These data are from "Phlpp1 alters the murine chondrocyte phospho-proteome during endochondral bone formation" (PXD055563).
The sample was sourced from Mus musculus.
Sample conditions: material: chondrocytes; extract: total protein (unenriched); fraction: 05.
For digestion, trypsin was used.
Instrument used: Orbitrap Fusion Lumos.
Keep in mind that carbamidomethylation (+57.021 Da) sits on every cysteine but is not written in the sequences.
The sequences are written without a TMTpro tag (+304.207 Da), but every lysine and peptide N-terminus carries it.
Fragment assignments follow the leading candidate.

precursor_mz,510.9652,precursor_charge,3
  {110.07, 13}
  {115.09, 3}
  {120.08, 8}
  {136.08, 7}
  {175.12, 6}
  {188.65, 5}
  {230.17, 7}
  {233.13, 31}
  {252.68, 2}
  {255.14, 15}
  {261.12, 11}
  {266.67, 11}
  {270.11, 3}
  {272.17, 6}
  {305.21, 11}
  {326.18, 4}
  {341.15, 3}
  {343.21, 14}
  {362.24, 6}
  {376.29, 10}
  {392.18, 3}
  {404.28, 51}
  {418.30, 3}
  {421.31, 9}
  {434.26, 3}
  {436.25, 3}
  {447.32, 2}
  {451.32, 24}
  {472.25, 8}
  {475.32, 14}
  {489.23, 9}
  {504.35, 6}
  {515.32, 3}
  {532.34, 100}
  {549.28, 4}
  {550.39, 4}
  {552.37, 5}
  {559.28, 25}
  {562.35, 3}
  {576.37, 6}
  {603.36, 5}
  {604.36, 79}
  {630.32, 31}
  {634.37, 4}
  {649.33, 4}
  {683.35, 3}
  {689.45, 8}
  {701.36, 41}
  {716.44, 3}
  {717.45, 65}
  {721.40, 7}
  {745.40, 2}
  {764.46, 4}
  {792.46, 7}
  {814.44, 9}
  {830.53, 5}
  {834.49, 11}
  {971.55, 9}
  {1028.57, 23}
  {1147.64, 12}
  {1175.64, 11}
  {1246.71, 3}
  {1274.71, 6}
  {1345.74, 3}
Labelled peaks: 175.12 y1 +R, 272.17 y2 +P, 343.21 y3 +A, 472.25 y4 +E, 559.28 y5 +S, 630.32 y6 +A, 701.36 y7 +A, 814.44 y8 +L, 362.24 b1 +G, 475.32 b2 +L, 604.36 b3 +E, 717.45 b4 +L, 830.53 b5 +L, 255.14 y2-NH3, 326.18 y3-NH3, 683.35 y7-H2O, 447.32 a2, 576.37 a3, 689.45 a4, 305.21 whole tag
Possible identities:
- GLELLAASEAPR (99%)
Modifications: only the fixed ones; Elemental formula: C61[13C]7H116N16[15N]2O21; Precursor error: -0.0 ppm; Bonds covered: 11 of 11; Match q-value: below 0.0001; Stretches of unproven order: none